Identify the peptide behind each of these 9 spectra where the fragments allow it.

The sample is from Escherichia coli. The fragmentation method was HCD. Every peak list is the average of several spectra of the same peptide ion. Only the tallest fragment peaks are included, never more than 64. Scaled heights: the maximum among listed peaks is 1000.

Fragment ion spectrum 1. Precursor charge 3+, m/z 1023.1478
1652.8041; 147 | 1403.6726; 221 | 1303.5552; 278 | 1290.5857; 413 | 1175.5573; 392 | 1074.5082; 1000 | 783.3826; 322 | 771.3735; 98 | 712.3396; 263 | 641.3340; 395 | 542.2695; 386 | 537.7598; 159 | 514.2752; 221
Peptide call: IGAYHVETEN[Deamidated]GMITFLDTPGHAAFTSMR, probability 90%
PTMs: deamidation on N10
Matched intensity: 94%
Backbone bonds with an ion: 9 of 27
Protein's organism: Escherichia coli
Labelled peaks:
1652.8041; 147 ? | 1403.6726; 221 y13 | 1303.5552; 278 b12 | 1290.5857; 413 y12 | 1175.5573; 392 y11 | 1074.5082; 1000 y10 | 783.3826; 322 y7 | 771.3735; 98 ? | 712.3396; 263 y6 | 641.3340; 395 b6 | 542.2695; 386 b5 | 537.7598; 159 y10++ | 514.2752; 221 a5

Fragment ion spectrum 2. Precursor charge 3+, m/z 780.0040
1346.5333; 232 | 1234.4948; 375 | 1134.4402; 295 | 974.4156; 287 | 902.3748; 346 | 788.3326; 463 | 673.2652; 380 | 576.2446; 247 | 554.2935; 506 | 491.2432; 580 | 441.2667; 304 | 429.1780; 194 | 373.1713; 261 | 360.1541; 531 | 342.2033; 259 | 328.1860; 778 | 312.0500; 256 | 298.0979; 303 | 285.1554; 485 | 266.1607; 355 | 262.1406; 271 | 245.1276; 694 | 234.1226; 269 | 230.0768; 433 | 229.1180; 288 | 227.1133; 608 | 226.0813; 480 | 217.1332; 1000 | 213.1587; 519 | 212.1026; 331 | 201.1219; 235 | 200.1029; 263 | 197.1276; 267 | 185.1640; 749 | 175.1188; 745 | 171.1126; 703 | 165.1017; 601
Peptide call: IGNPFDNFAQTC[Carbamidomethyl]ANC[Carbamidomethyl]HTQDK, probability 90%
PTMs: carbamidomethylation on C12 and carbamidomethylation on C15
Matched intensity: 28%
Backbone bonds with an ion: 7 of 19
Protein's organism: Escherichia coli
Labelled peaks:
1346.5333; 232 ? | 1234.4948; 375 y10 | 1134.4402; 295 ? | 974.4156; 287 ? | 902.3748; 346 y7 | 788.3326; 463 y6 | 673.2652; 380 y11-NH3++ | 576.2446; 247 ? | 554.2935; 506 ? | 491.2432; 580 y4 | 441.2667; 304 ? | 429.1780; 194 ? | 373.1713; 261 y3-NH3 | 360.1541; 531 int. PFD | 342.2033; 259 ? | 328.1860; 778 ? | 312.0500; 256 ? | 298.0979; 303 ? | 285.1554; 485 b3 | 266.1607; 355 ? | 262.1406; 271 y2 | 245.1276; 694 ? | 234.1226; 269 ? | 230.0768; 433 ? | 229.1180; 288 ? | 227.1133; 608 ? | 226.0813; 480 ? | 217.1332; 1000 ? | 213.1587; 519 ? | 212.1026; 331 ? | 201.1219; 235 ? | 200.1029; 263 ? | 197.1276; 267 ? | 185.1640; 749 ? | 175.1188; 745 ? | 171.1126; 703 b2 | 165.1017; 601 ?

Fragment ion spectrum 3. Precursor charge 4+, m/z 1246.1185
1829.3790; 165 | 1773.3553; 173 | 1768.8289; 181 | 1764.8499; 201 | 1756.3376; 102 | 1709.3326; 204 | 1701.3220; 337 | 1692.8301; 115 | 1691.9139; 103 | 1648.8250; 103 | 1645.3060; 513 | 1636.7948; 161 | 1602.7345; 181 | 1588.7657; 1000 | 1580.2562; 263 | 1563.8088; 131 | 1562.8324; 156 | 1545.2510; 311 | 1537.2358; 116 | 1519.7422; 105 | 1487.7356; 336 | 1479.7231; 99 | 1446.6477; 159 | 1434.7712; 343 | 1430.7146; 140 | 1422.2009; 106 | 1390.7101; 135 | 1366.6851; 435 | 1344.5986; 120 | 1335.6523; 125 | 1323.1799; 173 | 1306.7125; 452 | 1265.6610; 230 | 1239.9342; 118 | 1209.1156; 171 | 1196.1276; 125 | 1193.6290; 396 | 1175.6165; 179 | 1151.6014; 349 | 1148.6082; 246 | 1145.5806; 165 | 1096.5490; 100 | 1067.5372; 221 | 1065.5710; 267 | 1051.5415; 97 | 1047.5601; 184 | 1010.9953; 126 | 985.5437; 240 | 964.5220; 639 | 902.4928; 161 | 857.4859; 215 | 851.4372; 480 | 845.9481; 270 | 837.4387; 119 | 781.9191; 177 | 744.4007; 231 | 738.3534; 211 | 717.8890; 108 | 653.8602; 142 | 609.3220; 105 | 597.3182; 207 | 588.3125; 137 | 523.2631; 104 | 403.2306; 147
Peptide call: ISNAHSQLLTQLQQQLSDN[Deamidated]Q[Deamidated]SDIDSLRGQIQENQYQLNQVVER, probability 60%; or ISNAHSQLLTQLQQQ[Deamidated]LSDN[Deamidated]QSDIDSLRGQIQENQYQLNQVVER, probability 35%; or ISNAHSQLLTQLQQ[Deamidated]QLSDN[Deamidated]QSDIDSLRGQIQENQYQLNQVVER, probability 5%
The peaks do not settle the modification site.
Protein's organism: Escherichia coli
Labelled peaks, assuming the first:
1829.3790; 165 y31-H2O++ | 1773.3553; 173 ? | 1768.8289; 181 ? | 1764.8499; 201 ? | 1756.3376; 102 ? | 1709.3326; 204 ? | 1701.3220; 337 y29-H2O++ | 1692.8301; 115 ? | 1691.9139; 103 ? | 1648.8250; 103 ? | 1645.3060; 513 ? | 1636.7948; 161 ? | 1602.7345; 181 ? | 1588.7657; 1000 ? | 1580.2562; 263 ? | 1563.8088; 131 ? | 1562.8324; 156 b14 | 1545.2510; 311 ? | 1537.2358; 116 y26-H2O++ | 1519.7422; 105 y12 | 1487.7356; 336 ? | 1479.7231; 99 y25-H2O++ | 1446.6477; 159 ? | 1434.7712; 343 b13 | 1430.7146; 140 ? | 1422.2009; 106 y24-H2O++ | 1390.7101; 135 y11 | 1366.6851; 435 y23++ | 1344.5986; 120 ? | 1335.6523; 125 ? | 1323.1799; 173 y22++ | 1306.7125; 452 b12 | 1265.6610; 230 y21++ | 1239.9342; 118 ? | 1209.1156; 171 y20++ | 1196.1276; 125 ? | 1193.6290; 396 b11 | 1175.6165; 179 b11-H2O | 1151.6014; 349 y19++ | 1148.6082; 246 y9 | 1145.5806; 165 ? | 1096.5490; 100 ? | 1067.5372; 221 ? | 1065.5710; 267 b10 | 1051.5415; 97 y17++ | 1047.5601; 184 b10-H2O | 1010.9953; 126 ? | 985.5437; 240 y8 | 964.5220; 639 b9 | 902.4928; 161 b16++ | 857.4859; 215 y7 | 851.4372; 480 b8 | 845.9481; 270 b15++ | 837.4387; 119 b15-NH3++ | 781.9191; 177 b14++ | 744.4007; 231 y6 | 738.3534; 211 b7 | 717.8890; 108 b13++ | 653.8602; 142 b12++ | 609.3220; 105 ? | 597.3182; 207 b11++ | 588.3125; 137 b11-H2O++ | 523.2631; 104 b5 | 403.2306; 147 y3

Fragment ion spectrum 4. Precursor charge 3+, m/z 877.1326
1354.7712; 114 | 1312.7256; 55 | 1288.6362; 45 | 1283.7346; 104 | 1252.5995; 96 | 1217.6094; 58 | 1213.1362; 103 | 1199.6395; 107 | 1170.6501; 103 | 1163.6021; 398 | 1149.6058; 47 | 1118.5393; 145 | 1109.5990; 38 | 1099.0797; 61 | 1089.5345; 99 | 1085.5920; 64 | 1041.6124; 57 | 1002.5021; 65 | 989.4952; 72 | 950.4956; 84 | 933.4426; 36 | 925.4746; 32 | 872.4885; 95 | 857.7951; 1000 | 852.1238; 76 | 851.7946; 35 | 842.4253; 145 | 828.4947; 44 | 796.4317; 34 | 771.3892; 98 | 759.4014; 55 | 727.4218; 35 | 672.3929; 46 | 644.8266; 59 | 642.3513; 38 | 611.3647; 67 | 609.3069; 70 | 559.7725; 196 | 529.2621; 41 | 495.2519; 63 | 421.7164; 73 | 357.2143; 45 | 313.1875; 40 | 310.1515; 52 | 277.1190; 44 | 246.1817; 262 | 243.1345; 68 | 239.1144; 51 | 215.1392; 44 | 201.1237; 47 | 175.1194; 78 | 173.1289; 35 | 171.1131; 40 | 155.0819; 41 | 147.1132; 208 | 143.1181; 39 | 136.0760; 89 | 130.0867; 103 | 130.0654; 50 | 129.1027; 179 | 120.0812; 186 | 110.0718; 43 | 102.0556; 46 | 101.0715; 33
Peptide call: IDFLSDGKIEAQLNNVIADLDAVR, probability 90%
PTMs: none
Matched intensity: 18%
Backbone bonds with an ion: 7 of 23
Labelled peaks:
1354.7712; 114 ? | 1312.7256; 55 y12 | 1288.6362; 45 ? | 1283.7346; 104 ? | 1252.5995; 96 ? | 1217.6094; 58 ? | 1213.1362; 103 ? | 1199.6395; 107 y11 | 1170.6501; 103 ? | 1163.6021; 398 ? | 1149.6058; 47 ? | 1118.5393; 145 b10 | 1109.5990; 38 ? | 1099.0797; 61 ? | 1089.5345; 99 ? | 1085.5920; 64 y10 | 1041.6124; 57 ? | 1002.5021; 65 ? | 989.4952; 72 ? | 950.4956; 84 ? | 933.4426; 36 ? | 925.4746; 32 ? | 872.4885; 95 y8 | 857.7951; 1000 ? | 852.1238; 76 ? | 851.7946; 35 ? | 842.4253; 145 ? | 828.4947; 44 ? | 796.4317; 34 ? | 771.3892; 98 ? | 759.4014; 55 y7 | 727.4218; 35 ? | 672.3929; 46 ? | 644.8266; 59 ? | 642.3513; 38 ? | 611.3647; 67 ? | 609.3069; 70 ? | 559.7725; 196 b10++ | 529.2621; 41 ? | 495.2519; 63 ? | 421.7164; 73 ? | 357.2143; 45 ? | 313.1875; 40 ? | 310.1515; 52 ? | 277.1190; 44 ? | 246.1817; 262 ? | 243.1345; 68 ? | 239.1144; 51 ? | 215.1392; 44 ? | 201.1237; 47 a2 | 175.1194; 78 y1 | 173.1289; 35 ? | 171.1131; 40 ? | 155.0819; 41 ? | 147.1132; 208 ? | 143.1181; 39 ? | 136.0760; 89 ? | 130.0867; 103 ? | 130.0654; 50 ? | 129.1027; 179 ? | 120.0812; 186 Imm-F | 110.0718; 43 ? | 102.0556; 46 Imm-E | 101.0715; 33 Imm-Q

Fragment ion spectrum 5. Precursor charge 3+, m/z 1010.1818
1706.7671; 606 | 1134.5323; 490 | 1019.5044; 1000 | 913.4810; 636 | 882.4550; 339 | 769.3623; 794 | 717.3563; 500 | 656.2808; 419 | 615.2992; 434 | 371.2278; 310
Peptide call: IKEEDFIDRLLVANTHDHILC[Carbamidomethyl]FSSR, probability 90%
PTMs: carbamidomethylation on C21
Matched intensity: 68%
Backbone bonds with an ion: 7 of 24
Protein's organism: Escherichia coli
Labelled peaks:
1706.7671; 606 ? | 1134.5323; 490 y9 | 1019.5044; 1000 y8 | 913.4810; 636 ? | 882.4550; 339 y7 | 769.3623; 794 y6 | 717.3563; 500 ? | 656.2808; 419 y5 | 615.2992; 434 b5 | 371.2278; 310 b3

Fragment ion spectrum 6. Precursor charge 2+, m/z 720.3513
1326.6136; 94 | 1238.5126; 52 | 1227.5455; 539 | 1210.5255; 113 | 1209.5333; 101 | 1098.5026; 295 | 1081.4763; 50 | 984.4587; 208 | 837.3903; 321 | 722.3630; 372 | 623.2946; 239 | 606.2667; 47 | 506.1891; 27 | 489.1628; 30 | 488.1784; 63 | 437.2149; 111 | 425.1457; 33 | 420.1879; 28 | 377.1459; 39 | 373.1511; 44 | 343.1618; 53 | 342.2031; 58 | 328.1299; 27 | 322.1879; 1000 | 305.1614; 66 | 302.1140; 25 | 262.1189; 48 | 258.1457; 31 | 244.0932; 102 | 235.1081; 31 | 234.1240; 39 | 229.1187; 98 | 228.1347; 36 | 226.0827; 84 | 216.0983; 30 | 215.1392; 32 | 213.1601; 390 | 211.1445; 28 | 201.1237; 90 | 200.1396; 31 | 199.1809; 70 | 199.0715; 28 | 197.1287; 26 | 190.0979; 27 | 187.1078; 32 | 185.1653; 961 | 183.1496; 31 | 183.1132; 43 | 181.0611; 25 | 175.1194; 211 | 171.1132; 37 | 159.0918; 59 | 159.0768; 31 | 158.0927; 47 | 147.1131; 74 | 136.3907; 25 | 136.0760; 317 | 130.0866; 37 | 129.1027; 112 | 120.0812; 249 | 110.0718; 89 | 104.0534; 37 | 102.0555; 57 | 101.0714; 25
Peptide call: IVENFDVWDFR, probability 99%
PTMs: none
Matched intensity: 81%
Backbone bonds with an ion: 10 of 10
Labelled peaks:
1326.6136; 94 y10 | 1238.5126; 52 ? | 1227.5455; 539 y9 | 1210.5255; 113 y9-NH3 | 1209.5333; 101 y9-H2O | 1098.5026; 295 y8 | 1081.4763; 50 y8-NH3 | 984.4587; 208 y7 | 837.3903; 321 y6 | 722.3630; 372 y5 | 623.2946; 239 y4 | 606.2667; 47 y4-NH3 | 506.1891; 27 int. ENFD | 489.1628; 30 ? | 488.1784; 63 ? | 437.2149; 111 y3 | 425.1457; 33 ? | 420.1879; 28 y3-NH3 | 377.1459; 39 int. NFD | 373.1511; 44 ? | 343.1618; 53 int. VEN | 342.2031; 58 b3 | 328.1299; 27 ? | 322.1879; 1000 y2 | 305.1614; 66 y2-NH3 | 302.1140; 25 int. WD | 262.1189; 48 int. NF | 258.1457; 31 ? | 244.0932; 102 int. EN | 235.1081; 31 ? | 234.1240; 39 int. NF-CO | 229.1187; 98 int. VE | 228.1347; 36 ? | 226.0827; 84 int. EN-H2O | 216.0983; 30 int. EN-CO | 215.1392; 32 ? | 213.1601; 390 b2 | 211.1445; 28 ? | 201.1237; 90 int. VE-CO | 200.1396; 31 ? | 199.1809; 70 ? | 199.0715; 28 ? | 197.1287; 26 ? | 190.0979; 27 ? | 187.1078; 32 ? | 185.1653; 961 a2 | 183.1496; 31 ? | 183.1132; 43 ? | 181.0611; 25 ? | 175.1194; 211 y1 | 171.1132; 37 ? | 159.0918; 59 Imm-W | 159.0768; 31 ? | 158.0927; 47 y1-NH3 | 147.1131; 74 ? | 136.3907; 25 ? | 136.0760; 317 ? | 130.0866; 37 ? | 129.1027; 112 ? | 120.0812; 249 Imm-F | 110.0718; 89 ? | 104.0534; 37 ? | 102.0555; 57 Imm-E | 101.0714; 25 ?

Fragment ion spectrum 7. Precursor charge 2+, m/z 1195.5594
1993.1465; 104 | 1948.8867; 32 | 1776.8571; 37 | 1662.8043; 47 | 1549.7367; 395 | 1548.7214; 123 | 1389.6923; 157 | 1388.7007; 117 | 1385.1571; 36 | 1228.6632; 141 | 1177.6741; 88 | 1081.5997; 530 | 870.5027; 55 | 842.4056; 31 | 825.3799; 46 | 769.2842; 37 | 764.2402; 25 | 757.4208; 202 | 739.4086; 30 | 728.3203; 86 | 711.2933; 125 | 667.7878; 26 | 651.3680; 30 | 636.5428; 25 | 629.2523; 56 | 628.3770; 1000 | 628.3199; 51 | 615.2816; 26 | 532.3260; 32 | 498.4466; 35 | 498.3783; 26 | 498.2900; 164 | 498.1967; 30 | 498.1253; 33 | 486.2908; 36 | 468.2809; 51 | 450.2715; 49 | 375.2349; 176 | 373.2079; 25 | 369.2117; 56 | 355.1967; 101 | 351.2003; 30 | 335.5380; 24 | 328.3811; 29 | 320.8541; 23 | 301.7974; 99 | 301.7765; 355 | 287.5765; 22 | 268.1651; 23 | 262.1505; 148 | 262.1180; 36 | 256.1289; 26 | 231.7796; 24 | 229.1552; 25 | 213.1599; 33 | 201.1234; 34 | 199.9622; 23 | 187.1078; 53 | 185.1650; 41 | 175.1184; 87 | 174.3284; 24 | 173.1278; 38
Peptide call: IVDNGDN[Deamidated]IC[Carbamidomethyl]C[Carbamidomethyl]FPNLEPGVISR, probability 50%; or IVDN[Deamidated]GDNIC[Carbamidomethyl]C[Carbamidomethyl]FPNLEPGVISR, probability 45%
The peaks do not settle the modification site.
Protein's organism: Escherichia coli
Labelled peaks, assuming the first:
1993.1465; 104 ? | 1948.8867; 32 y17 | 1776.8571; 37 ? | 1662.8043; 47 ? | 1549.7367; 395 ? | 1548.7214; 123 y13 | 1389.6923; 157 y12 iso1 | 1388.7007; 117 y12 | 1385.1571; 36 ? | 1228.6632; 141 y11 | 1177.6741; 88 ? | 1081.5997; 530 y10 | 870.5027; 55 y8 | 842.4056; 31 ? | 825.3799; 46 ? | 769.2842; 37 ? | 764.2402; 25 ? | 757.4208; 202 y7 | 739.4086; 30 y7-H2O | 728.3203; 86 ? | 711.2933; 125 b7-H2O | 667.7878; 26 ? | 651.3680; 30 ? | 636.5428; 25 ? | 629.2523; 56 ? | 628.3770; 1000 y6 | 628.3199; 51 ? | 615.2816; 26 ? | 532.3260; 32 ? | 498.4466; 35 ? | 498.3783; 26 ? | 498.2900; 164 ? | 498.1967; 30 ? | 498.1253; 33 ? | 486.2908; 36 ? | 468.2809; 51 ? | 450.2715; 49 ? | 375.2349; 176 y3 | 373.2079; 25 ? | 369.2117; 56 ? | 355.1967; 101 ? | 351.2003; 30 ? | 335.5380; 24 ? | 328.3811; 29 ? | 320.8541; 23 ? | 301.7974; 99 ? | 301.7765; 355 ? | 287.5765; 22 ? | 268.1651; 23 ? | 262.1505; 148 y2 | 262.1180; 36 ? | 256.1289; 26 ? | 231.7796; 24 ? | 229.1552; 25 ? | 213.1599; 33 b2 | 201.1234; 34 int. IS | 199.9622; 23 ? | 187.1078; 53 ? | 185.1650; 41 a2 | 175.1184; 87 y1 | 174.3284; 24 ? | 173.1278; 38 int. IS-CO

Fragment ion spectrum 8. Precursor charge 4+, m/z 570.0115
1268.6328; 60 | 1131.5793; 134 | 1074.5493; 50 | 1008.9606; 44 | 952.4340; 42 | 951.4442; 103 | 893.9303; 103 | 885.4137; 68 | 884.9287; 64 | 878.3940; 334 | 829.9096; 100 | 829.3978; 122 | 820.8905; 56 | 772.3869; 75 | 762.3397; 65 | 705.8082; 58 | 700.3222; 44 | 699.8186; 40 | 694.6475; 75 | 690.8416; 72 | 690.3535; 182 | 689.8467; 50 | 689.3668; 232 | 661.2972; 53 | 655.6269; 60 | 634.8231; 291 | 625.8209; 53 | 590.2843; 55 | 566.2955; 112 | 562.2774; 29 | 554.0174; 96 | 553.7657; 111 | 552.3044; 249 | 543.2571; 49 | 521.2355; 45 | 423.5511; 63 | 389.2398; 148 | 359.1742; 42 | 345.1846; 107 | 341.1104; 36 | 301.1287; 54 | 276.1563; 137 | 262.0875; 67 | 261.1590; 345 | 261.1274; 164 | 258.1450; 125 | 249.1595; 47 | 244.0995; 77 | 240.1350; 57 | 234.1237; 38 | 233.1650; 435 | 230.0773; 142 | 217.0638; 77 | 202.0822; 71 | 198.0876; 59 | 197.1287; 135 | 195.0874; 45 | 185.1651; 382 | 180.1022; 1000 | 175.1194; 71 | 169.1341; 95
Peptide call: IM[Oxidation]N[Deamidated]DENFQHGGTNIHYLEK, probability 90%; or IM[Oxidation]NDEN[Deamidated]FQHGGTNIHYLEK, probability 10%
The peaks do not settle the modification site.
PTMs: oxidation on M2 and deamidation on N3
Matched intensity: 37%
Backbone bonds with an ion: 11 of 18
Protein's organism: Escherichia coli
Labelled peaks, assuming the first:
1268.6328; 60 y11 | 1131.5793; 134 y10 | 1074.5493; 50 y9 | 1008.9606; 44 y17++ | 952.4340; 42 ? | 951.4442; 103 y16++ | 893.9303; 103 y15++ | 885.4137; 68 y15-NH3++ | 884.9287; 64 y15-H2O++ | 878.3940; 334 ? | 829.9096; 100 ? | 829.3978; 122 ? | 820.8905; 56 y14-NH3++ | 772.3869; 75 y13++ | 762.3397; 65 ? | 705.8082; 58 ? | 700.3222; 44 ? | 699.8186; 40 ? | 694.6475; 75 ? | 690.8416; 72 ? | 690.3535; 182 ? | 689.8467; 50 y12-H2O++ | 689.3668; 232 y5 | 661.2972; 53 ? | 655.6269; 60 ? | 634.8231; 291 y11++ | 625.8209; 53 y11-H2O++ | 590.2843; 55 ? | 566.2955; 112 y10++ | 562.2774; 29 ? | 554.0174; 96 precursor-CH4SO++++ | 553.7657; 111 ? | 552.3044; 249 y4 | 543.2571; 49 int. HYLE | 521.2355; 45 ? | 423.5511; 63 y11+++ | 389.2398; 148 y3 | 359.1742; 42 ? | 345.1846; 107 y5++ | 341.1104; 36 ? | 301.1287; 54 ? | 276.1563; 137 y2 | 262.0875; 67 ? | 261.1590; 345 ? | 261.1274; 164 b2 | 258.1450; 125 y2-H2O | 249.1595; 47 ? | 244.0995; 77 ? | 240.1350; 57 ? | 234.1237; 38 ? | 233.1650; 435 ? | 230.0773; 142 ? | 217.0638; 77 ? | 202.0822; 71 ? | 198.0876; 59 ? | 197.1287; 135 b2-CH4SO | 195.0874; 45 ? | 185.1651; 382 ? | 180.1022; 1000 ? | 175.1194; 71 ? | 169.1341; 95 ?

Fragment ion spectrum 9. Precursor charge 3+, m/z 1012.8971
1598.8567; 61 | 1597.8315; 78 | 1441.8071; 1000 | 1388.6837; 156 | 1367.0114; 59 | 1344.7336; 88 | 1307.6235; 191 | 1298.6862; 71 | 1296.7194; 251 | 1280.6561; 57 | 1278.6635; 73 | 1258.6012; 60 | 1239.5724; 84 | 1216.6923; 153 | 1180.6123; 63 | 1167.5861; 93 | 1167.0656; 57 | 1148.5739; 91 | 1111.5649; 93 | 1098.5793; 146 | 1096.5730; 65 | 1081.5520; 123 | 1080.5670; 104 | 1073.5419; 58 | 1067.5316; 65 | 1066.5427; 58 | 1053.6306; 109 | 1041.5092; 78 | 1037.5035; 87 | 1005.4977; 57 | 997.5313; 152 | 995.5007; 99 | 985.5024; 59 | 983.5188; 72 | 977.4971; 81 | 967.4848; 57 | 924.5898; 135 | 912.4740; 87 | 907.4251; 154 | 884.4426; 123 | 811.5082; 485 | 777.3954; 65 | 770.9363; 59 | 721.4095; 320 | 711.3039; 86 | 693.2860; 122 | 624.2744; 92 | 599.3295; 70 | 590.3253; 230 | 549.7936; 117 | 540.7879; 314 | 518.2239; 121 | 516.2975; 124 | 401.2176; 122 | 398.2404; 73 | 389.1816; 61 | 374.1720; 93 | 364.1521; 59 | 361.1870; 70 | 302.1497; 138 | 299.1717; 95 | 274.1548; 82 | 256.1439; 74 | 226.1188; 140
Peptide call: IGQVKDENITIVWVPGAYELPLAAGALAK, probability 90%
PTMs: none
Matched intensity: 50%
Backbone bonds with an ion: 11 of 28
Labelled peaks:
1598.8567; 61 ? | 1597.8315; 78 ? | 1441.8071; 1000 y15 | 1388.6837; 156 ? | 1367.0114; 59 ? | 1344.7336; 88 ? | 1307.6235; 191 ? | 1298.6862; 71 ? | 1296.7194; 251 ? | 1280.6561; 57 ? | 1278.6635; 73 ? | 1258.6012; 60 ? | 1239.5724; 84 ? | 1216.6923; 153 y12 | 1180.6123; 63 ? | 1167.5861; 93 ? | 1167.0656; 57 ? | 1148.5739; 91 ? | 1111.5649; 93 ? | 1098.5793; 146 b10 | 1096.5730; 65 ? | 1081.5520; 123 b10-NH3 | 1080.5670; 104 b10-H2O | 1073.5419; 58 ? | 1067.5316; 65 ? | 1066.5427; 58 ? | 1053.6306; 109 y11 | 1041.5092; 78 ? | 1037.5035; 87 ? | 1005.4977; 57 ? | 997.5313; 152 b9 | 995.5007; 99 ? | 985.5024; 59 ? | 983.5188; 72 b18-H2O++ | 977.4971; 81 ? | 967.4848; 57 ? | 924.5898; 135 y10 | 912.4740; 87 ? | 907.4251; 154 ? | 884.4426; 123 b8 | 811.5082; 485 y9 | 777.3954; 65 ? | 770.9363; 59 y16++ | 721.4095; 320 y15++ | 711.3039; 86 ? | 693.2860; 122 ? | 624.2744; 92 ? | 599.3295; 70 ? | 590.3253; 230 ? | 549.7936; 117 b10++ | 540.7879; 314 b10-H2O++ | 518.2239; 121 int. PGAYE | 516.2975; 124 ? | 401.2176; 122 ? | 398.2404; 73 b4 | 389.1816; 61 int. PGAY | 374.1720; 93 ? | 364.1521; 59 int. AYE | 361.1870; 70 ? | 302.1497; 138 ? | 299.1717; 95 b3 | 274.1548; 82 ? | 256.1439; 74 ? | 226.1188; 140 int. PGA